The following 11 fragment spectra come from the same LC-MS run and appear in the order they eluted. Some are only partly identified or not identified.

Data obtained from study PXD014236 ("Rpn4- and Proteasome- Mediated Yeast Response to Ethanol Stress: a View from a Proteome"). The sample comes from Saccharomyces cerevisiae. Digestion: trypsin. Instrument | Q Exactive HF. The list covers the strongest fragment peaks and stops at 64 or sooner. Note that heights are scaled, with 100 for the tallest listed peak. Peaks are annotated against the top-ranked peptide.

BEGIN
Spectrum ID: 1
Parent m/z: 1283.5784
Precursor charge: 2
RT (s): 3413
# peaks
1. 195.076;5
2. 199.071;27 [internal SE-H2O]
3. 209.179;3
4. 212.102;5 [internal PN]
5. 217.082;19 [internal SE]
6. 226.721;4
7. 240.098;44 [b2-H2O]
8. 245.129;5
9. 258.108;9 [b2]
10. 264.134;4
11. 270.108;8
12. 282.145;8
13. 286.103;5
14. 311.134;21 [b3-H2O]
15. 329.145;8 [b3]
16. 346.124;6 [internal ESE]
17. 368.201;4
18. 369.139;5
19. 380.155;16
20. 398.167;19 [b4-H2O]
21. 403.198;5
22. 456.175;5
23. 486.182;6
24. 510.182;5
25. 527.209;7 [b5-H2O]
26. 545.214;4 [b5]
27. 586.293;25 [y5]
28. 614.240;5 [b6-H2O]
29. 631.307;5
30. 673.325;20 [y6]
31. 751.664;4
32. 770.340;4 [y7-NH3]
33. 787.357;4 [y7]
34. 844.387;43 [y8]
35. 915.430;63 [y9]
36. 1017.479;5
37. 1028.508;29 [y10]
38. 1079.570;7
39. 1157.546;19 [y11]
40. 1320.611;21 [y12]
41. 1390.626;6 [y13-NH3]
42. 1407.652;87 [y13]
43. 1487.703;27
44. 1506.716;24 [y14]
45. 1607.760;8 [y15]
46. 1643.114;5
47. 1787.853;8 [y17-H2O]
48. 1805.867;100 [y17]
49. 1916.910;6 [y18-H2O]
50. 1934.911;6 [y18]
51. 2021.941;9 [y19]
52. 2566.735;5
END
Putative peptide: EQASESEPTTVSYEIAGNSPNAER
Estimated confidence: confident, 99%

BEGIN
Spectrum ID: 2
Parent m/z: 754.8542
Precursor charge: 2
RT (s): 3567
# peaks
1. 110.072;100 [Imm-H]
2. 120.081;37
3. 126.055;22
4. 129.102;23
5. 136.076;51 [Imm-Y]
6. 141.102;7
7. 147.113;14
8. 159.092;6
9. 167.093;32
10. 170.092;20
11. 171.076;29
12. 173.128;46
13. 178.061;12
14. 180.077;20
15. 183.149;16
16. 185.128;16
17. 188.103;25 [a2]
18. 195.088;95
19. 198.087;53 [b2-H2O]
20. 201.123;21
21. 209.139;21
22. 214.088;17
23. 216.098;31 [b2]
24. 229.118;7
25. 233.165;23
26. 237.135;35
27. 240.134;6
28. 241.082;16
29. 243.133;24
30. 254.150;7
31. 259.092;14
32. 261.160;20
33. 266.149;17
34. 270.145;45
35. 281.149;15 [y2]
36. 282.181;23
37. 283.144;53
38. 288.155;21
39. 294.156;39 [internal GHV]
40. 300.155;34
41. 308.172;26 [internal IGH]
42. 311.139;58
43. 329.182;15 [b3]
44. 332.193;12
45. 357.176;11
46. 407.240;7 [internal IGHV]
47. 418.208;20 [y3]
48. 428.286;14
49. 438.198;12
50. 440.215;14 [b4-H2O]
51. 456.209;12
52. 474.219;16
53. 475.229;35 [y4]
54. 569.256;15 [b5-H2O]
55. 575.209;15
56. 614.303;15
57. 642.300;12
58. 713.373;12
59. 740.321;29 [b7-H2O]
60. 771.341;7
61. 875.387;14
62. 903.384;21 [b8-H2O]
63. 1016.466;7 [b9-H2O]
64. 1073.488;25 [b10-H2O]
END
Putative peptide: QSIEEGNYIGHVY
Estimated confidence: likely, 80%

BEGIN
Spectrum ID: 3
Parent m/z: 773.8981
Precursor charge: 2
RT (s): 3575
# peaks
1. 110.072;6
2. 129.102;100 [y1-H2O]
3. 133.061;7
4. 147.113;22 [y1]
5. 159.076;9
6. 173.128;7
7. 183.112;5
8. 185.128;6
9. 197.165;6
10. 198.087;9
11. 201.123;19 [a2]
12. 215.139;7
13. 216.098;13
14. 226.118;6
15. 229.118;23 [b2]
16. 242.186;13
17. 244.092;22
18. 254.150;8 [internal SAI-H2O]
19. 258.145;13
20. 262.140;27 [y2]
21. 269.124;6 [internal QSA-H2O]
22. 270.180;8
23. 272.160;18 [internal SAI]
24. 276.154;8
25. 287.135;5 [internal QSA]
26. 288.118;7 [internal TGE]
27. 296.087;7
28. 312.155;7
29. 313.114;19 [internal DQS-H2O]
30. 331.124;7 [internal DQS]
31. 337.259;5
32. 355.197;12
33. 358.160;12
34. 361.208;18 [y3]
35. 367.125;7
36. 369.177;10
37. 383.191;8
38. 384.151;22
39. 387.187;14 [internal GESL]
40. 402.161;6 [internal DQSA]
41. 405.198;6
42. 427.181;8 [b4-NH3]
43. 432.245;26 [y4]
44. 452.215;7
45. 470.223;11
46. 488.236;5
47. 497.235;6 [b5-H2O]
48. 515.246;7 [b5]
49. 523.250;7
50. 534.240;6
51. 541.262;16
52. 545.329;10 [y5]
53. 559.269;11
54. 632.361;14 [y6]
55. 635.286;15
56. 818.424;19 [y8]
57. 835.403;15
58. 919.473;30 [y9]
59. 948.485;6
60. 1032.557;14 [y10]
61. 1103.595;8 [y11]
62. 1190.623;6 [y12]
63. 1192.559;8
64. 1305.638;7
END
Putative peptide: IDQSAITGESLAVDK
Estimated confidence: confident, 99%

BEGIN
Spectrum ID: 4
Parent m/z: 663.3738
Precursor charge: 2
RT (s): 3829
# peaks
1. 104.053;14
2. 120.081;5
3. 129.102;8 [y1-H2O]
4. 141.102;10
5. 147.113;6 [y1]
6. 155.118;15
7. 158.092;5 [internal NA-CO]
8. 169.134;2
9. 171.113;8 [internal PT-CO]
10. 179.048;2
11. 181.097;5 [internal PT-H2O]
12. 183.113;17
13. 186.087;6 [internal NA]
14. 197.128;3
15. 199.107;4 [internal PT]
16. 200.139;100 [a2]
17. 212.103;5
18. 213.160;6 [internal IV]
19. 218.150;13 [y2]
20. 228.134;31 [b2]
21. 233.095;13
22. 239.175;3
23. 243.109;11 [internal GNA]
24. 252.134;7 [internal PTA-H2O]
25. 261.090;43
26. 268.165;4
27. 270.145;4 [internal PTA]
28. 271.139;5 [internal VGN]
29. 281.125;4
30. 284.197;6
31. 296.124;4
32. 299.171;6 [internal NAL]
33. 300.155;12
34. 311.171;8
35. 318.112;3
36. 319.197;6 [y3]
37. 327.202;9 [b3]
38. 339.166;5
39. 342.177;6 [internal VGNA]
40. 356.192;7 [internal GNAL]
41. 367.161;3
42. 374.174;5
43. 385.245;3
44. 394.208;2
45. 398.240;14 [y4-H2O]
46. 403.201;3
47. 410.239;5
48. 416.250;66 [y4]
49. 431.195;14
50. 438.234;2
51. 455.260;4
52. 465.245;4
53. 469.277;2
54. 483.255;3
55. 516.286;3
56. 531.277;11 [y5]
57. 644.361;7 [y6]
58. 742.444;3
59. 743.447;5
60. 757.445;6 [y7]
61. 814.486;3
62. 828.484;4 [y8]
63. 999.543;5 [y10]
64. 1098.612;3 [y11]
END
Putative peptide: NIVGNALIDPTAK
Estimated confidence: confident, 99%

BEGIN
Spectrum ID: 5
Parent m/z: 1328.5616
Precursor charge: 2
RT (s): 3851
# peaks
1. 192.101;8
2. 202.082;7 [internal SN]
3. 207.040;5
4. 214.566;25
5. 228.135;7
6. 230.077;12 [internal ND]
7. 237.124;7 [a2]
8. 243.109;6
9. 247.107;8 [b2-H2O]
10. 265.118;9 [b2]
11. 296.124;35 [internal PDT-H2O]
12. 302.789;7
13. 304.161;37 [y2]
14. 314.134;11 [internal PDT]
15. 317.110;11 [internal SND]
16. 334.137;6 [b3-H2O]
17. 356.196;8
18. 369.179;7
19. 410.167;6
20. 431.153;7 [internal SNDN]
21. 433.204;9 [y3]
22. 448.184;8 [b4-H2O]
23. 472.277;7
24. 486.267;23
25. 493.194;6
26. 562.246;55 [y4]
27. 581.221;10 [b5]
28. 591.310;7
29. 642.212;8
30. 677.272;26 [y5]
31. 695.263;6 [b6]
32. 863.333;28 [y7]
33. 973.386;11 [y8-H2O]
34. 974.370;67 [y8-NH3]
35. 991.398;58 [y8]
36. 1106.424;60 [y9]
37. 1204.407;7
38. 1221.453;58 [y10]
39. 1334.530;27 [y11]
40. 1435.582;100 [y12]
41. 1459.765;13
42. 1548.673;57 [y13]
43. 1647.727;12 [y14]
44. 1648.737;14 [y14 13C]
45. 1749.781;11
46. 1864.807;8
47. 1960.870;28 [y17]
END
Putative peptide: YTSNDNPDTVITIDDQGEDEEER isolated at M+1
Estimated confidence: confident, 99%

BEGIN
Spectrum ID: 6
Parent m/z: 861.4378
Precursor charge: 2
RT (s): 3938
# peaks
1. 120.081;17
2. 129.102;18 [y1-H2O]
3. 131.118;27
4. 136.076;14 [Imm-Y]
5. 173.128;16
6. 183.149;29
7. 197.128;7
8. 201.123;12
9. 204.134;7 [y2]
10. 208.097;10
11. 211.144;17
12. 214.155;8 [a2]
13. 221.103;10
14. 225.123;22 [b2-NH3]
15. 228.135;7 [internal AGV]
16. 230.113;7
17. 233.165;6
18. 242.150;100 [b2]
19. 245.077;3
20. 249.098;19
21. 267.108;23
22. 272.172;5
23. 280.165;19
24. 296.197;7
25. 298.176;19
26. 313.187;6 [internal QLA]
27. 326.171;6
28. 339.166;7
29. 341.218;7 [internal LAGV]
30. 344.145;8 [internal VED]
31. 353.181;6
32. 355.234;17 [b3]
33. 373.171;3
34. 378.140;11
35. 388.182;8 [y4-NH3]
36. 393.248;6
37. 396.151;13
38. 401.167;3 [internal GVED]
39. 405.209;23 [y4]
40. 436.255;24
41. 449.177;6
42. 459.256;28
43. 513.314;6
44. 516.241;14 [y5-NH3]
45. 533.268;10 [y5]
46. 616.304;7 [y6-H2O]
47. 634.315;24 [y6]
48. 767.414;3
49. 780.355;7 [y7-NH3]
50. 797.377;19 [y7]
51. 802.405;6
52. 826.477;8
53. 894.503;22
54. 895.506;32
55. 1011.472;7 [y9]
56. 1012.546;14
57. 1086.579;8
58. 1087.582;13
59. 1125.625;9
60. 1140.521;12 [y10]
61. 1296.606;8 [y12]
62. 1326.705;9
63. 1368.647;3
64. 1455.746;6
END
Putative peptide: LQLAGVEDVYTQSNGK
Estimated confidence: confident, 99%

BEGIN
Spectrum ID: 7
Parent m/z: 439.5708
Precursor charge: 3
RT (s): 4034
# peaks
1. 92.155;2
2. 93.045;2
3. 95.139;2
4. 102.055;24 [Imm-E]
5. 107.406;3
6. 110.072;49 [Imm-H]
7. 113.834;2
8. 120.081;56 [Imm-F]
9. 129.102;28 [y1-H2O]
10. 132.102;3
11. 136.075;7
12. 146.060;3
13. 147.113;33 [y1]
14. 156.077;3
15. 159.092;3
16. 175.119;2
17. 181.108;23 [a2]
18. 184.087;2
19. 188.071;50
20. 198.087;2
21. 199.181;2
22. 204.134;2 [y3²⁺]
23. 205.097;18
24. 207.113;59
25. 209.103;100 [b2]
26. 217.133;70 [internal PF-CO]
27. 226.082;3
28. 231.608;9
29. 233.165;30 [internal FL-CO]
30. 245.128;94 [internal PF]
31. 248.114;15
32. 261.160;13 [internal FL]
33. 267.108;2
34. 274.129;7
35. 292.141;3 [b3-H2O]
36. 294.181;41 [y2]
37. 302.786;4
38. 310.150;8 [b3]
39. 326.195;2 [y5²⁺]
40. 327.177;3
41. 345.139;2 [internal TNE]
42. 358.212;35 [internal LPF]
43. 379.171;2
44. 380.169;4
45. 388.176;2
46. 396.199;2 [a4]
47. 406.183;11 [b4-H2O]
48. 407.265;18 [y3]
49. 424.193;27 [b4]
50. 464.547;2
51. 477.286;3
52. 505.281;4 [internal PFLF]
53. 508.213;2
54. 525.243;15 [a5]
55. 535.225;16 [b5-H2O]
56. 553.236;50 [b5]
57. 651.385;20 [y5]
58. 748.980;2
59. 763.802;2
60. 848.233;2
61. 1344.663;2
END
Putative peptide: HATNELPFLFK
Estimated confidence: confident, 99%

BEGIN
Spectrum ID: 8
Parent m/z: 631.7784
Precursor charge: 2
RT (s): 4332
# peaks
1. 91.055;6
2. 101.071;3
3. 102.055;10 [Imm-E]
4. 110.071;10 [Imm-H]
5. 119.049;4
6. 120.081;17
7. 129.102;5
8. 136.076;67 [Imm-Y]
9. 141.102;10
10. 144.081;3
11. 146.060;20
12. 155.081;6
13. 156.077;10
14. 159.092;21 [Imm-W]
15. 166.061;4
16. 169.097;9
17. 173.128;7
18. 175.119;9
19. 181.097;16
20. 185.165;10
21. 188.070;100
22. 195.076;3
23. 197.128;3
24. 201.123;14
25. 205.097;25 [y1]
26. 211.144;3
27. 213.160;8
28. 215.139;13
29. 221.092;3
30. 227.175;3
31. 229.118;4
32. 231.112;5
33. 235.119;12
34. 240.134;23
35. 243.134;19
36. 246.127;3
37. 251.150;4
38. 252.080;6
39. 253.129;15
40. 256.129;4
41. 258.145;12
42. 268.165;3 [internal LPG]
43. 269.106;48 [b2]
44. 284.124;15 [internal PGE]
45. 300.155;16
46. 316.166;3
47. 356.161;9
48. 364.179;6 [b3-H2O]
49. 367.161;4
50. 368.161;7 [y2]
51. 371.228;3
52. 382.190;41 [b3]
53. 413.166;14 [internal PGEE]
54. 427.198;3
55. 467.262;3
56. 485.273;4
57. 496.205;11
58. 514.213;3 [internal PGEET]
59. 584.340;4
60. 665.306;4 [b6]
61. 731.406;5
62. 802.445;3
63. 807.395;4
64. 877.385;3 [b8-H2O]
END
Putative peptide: MHLPGEETYW
Estimated confidence: confident, 99%

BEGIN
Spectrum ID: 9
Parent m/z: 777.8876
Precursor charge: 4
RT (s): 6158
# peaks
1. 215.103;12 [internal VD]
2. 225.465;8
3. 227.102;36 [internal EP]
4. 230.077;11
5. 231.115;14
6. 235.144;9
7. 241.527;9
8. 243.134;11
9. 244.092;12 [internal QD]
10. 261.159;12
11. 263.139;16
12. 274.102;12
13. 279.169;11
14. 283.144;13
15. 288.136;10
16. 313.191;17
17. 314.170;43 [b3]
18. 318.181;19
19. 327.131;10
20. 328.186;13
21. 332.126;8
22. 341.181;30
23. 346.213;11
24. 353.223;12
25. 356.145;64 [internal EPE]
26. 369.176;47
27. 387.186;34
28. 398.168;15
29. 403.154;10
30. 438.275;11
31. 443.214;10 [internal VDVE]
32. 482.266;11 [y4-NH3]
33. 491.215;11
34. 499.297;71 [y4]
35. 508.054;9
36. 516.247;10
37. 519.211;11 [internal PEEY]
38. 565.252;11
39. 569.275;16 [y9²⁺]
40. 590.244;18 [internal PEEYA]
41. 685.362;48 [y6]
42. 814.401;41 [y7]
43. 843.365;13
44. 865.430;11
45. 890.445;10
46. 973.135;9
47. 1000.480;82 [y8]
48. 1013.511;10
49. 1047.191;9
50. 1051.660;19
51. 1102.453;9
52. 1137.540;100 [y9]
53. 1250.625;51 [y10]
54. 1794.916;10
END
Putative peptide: VVDVEPEEYAVVAQDTIIHWEGEPINR isolated at M+1
Estimated confidence: probable, 90%

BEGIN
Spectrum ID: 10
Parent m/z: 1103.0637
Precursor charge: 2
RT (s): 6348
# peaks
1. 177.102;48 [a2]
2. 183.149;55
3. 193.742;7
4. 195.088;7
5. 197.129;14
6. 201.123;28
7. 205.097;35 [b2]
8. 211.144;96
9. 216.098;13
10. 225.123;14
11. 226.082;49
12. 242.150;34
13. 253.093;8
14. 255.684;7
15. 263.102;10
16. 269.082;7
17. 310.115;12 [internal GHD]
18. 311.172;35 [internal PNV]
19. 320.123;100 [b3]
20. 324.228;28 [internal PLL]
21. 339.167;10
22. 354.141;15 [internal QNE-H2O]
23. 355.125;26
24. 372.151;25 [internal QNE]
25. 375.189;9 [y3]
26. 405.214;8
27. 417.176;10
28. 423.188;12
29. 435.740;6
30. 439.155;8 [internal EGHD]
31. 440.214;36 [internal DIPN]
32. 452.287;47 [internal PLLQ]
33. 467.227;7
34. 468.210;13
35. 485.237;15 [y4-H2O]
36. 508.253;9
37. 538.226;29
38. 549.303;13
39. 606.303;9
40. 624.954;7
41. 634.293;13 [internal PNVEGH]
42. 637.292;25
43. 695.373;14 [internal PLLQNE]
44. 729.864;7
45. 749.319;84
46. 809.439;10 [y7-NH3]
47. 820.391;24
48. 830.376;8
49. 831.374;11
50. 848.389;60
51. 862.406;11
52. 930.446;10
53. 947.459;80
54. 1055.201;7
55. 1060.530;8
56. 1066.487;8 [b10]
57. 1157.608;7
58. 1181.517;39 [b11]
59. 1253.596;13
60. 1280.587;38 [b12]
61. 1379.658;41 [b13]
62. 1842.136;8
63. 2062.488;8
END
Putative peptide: GFDIPNVEGHDVVPLLQNEI
Estimated confidence: probable, 85%

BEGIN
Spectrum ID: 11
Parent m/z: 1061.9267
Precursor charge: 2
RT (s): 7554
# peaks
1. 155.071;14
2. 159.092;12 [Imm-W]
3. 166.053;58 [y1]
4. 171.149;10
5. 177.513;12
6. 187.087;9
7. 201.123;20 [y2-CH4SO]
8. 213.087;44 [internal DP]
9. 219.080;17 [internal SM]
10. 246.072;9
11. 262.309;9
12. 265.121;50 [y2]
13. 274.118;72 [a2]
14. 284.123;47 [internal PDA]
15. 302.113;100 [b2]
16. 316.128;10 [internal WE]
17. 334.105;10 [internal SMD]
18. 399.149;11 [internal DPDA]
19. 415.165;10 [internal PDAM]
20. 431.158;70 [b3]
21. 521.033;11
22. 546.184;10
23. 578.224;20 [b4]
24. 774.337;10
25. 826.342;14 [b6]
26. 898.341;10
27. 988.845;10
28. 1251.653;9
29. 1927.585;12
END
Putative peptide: DWEFFTGESMDPDAMVVM[Oxidation]
Estimated confidence: probable, 90%